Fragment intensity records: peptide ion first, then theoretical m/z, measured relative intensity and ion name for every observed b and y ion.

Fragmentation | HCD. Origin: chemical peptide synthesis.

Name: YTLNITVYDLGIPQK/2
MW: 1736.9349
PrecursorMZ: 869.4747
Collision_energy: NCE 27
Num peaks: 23
147.113 2 y1
265.118 13 b2
275.171 2 y2
372.224 100 y3
378.202 2 b3
485.308 5 y4
492.245 20 b4
542.330 9 y5
605.329 15 b5
655.414 10 y6
706.377 4 b6
770.441 13 y7
805.445 4 b7
933.504 37 y8
1032.572 24 y9
1083.536 1 b9
1133.620 80 y10
1196.620 1 b10
1246.704 18 y11
1253.641 4 b11
1360.747 19 y12
1366.725 3 b12
1473.831 7 y13

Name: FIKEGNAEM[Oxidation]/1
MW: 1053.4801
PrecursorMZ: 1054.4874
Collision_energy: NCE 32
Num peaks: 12
166.053 19 y1
261.160 22 b2
295.096 29 y2
366.133 27 y3
389.255 18 b3
518.297 100 b4
575.319 34 b5
666.240 17 y6
689.362 46 b6
760.399 69 b7
794.335 81 y7
889.441 56 b8

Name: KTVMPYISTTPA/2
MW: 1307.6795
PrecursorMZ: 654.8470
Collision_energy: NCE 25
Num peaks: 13
187.108 100 y2
288.155 6 y3
329.218 1 b3
417.233 3 b7(2+)
460.259 9 b4
476.235 2 y5
720.375 3 b6
833.459 9 b7
849.435 4 y8
920.491 3 b8
1021.539 4 b9
1079.544 1 y10
1122.586 42 b10